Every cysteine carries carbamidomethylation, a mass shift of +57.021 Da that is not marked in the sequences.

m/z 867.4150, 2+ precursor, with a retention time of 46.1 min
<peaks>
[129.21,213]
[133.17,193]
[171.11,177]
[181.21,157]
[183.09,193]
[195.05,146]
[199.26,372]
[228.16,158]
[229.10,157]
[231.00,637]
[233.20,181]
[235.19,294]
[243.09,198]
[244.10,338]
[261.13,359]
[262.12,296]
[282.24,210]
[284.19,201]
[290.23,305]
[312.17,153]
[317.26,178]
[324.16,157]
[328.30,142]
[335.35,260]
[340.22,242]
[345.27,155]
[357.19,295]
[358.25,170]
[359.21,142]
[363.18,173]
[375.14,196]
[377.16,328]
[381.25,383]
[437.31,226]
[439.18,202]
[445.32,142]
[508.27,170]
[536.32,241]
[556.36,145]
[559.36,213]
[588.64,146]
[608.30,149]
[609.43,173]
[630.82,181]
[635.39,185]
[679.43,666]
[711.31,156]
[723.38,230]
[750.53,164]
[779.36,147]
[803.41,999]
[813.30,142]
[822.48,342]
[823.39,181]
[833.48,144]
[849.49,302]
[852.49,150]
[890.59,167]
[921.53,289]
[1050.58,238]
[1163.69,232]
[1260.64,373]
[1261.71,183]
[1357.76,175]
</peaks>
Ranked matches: {"CESPPLEVVDTTASTK": 0.99}
Explained intensity: 32%
Backbone bonds with an ion: 10 of 15
Protein match: Proliferation marker protein Ki-67 (MKI67, P46013)
Organism: Homo sapiens
Peak assignments:
<peaks>
[129.21,213] y1-H2O
[133.17,193] a1
[171.11,177] none
[181.21,157] none
[183.09,193] none
[195.05,146] none
[199.26,372] none
[228.16,158] none
[229.10,157] none
[231.00,637] none
[233.20,181] none
[235.19,294] none
[243.09,198] none
[244.10,338] none
[261.13,359] none
[262.12,296] none
[282.24,210] none
[284.19,201] none
[290.23,305] b2
[312.17,153] none
[317.26,178] y3-H2O
[324.16,157] none
[328.30,142] none
[335.35,260] y3
[340.22,242] none
[345.27,155] none
[357.19,295] none
[358.25,170] none
[359.21,142] none
[363.18,173] none
[375.14,196] none
[377.16,328] b3
[381.25,383] none
[437.31,226] none
[439.18,202] none
[445.32,142] none
[508.27,170] none
[536.32,241] none
[556.36,145] none
[559.36,213] none
[588.64,146] none
[608.30,149] y6
[609.43,173] none
[630.82,181] y12++
[635.39,185] none
[679.43,666] y13++
[711.31,156] none
[723.38,230] y7
[750.53,164] none
[779.36,147] none
[803.41,999] none
[813.30,142] b7
[822.48,342] y8
[823.39,181] y8 M+1
[833.48,144] none
[849.49,302] none
[852.49,150] none
[890.59,167] none
[921.53,289] y9
[1050.58,238] y10
[1163.69,232] y11
[1260.64,373] y12
[1261.71,183] y12 M+1
[1357.76,175] y13
</peaks>

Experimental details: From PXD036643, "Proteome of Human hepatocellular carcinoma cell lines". The sample comes from Homo sapiens. The protein sample was treated with trypsin for digestion. Precursors were fragmented using HCD; instrument: Q Exactive HF. The fragment scans are low resolution (about ±0.5 m/z).